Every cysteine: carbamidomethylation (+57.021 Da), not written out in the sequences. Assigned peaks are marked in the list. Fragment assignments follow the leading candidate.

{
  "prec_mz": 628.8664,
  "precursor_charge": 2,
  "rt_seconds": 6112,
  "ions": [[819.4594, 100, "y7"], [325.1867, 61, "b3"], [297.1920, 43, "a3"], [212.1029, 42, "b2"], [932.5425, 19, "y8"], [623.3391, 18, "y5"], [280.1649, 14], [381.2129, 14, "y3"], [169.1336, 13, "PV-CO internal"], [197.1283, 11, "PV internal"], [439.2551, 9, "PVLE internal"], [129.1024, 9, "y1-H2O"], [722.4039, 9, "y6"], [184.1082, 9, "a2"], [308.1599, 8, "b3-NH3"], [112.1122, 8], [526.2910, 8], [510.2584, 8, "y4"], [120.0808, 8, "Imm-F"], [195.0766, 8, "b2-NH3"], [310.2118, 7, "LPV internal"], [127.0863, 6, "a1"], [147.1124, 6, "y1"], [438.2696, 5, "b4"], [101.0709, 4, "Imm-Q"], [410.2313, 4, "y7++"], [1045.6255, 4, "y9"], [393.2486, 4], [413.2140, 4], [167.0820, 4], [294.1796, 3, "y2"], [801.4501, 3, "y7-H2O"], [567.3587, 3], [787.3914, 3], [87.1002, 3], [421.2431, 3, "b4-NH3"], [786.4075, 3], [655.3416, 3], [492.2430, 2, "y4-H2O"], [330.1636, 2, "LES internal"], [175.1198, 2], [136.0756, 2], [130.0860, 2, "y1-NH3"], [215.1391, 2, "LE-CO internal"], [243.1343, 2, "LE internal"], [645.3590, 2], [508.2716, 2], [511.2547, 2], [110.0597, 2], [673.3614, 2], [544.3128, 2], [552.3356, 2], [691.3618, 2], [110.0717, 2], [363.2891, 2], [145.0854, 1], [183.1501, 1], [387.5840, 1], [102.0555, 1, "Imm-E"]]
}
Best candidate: [Delta:H(2)C(2)]-QGLLPVLESFK
Probability correct: 0.85
Next best: none
PTMs: an acetaldehyde adduct on the N-terminus | Precursor error: +0.5 ppm | Intensity explained: 84% | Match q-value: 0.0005 | Taxon: Homo sapiens | Neutral mass: 1255.718 Da | Order not fixed by the main ion series: Q1-G2

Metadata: Sample: Homo sapiens. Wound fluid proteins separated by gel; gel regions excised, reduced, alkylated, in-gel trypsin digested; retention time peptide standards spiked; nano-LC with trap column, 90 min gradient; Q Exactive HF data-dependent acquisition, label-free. Sample conditions: material: wound fluid; clinical group: fingertip amputation wound; treatment: silicone finger cap. Protein digestion was performed with trypsin. Instrument: Q Exactive HF.